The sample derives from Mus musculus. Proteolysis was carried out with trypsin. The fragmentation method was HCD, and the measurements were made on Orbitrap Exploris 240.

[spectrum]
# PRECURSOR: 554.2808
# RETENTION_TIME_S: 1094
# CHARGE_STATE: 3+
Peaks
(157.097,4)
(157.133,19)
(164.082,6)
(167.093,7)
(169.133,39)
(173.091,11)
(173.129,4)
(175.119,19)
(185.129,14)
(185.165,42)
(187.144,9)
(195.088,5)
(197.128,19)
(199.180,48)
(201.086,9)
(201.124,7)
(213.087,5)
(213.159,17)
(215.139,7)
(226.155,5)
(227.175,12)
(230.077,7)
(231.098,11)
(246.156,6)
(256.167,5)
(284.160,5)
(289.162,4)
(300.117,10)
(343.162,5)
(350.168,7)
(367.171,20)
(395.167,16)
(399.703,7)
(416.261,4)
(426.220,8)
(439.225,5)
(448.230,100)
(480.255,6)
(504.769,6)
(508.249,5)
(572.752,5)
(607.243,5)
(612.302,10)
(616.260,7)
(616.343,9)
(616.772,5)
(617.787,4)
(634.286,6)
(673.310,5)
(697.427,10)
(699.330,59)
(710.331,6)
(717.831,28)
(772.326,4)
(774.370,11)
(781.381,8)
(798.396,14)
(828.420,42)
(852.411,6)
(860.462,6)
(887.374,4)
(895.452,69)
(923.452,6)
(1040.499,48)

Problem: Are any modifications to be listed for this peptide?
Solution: None to report.

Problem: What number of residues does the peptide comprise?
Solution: Peptide length = 15 residues.

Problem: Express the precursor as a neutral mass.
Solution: Multiplying (m/z − 1.00728) by 3 gives a neutral mass of 1659.821 Da.

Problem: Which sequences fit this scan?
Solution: LLAEGHPDPDAELQR
Estimated probability: 99%
Not ruled out: none

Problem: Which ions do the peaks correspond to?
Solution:
  175.119 y1
  199.180 a2
  227.175 b2
  395.167 internal-AEGH
  416.261 y3
  616.343 y5
  617.787 y11^2+
  673.310 y12-18^2+
  717.831 y13^2+
  774.370 y14^2+
  828.420 y7
  1040.499 y9
Likely interfering peptide: VLPVSWHNR/2 at m/z 554.31, with b2 213.159, y2 289.162, y3 426.220, y4 612.302, y5 699.330, y6 798.396, y7 895.452